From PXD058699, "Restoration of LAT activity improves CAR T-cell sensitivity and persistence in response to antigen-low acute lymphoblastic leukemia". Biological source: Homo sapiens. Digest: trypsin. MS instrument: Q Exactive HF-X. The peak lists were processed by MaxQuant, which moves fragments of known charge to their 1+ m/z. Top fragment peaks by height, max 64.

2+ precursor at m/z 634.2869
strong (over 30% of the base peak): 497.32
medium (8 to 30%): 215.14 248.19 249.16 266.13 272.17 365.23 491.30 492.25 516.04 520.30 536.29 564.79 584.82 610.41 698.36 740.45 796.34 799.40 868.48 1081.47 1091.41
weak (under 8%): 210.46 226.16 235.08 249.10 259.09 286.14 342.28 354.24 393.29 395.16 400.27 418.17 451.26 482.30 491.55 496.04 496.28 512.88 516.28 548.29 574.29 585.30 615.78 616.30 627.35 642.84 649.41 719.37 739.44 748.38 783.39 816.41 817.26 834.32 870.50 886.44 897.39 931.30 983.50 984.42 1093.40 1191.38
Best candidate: VSPSTSYT[Phospho]PSR[Label:13C(6)] (60%) / VSPSTS[Phospho]YTPSR[Label:13C(6)] (40%)
Protein's organism: Homo sapiens
Precursor neutral mass: 1266.559 Da
Peak assignments, taking the likeliest candidate:
- y3, 365.23
- y9-H3PO4++, 492.25
- precursor-H3PO4++, 585.30
- y6-H3PO4, 698.36
- y6, 796.34
- y7-H3PO4, 799.40
- y8-H3PO4, 886.44
- y7, 897.39
- y9-H3PO4, 983.50
- y8, 984.42
- y9, 1081.47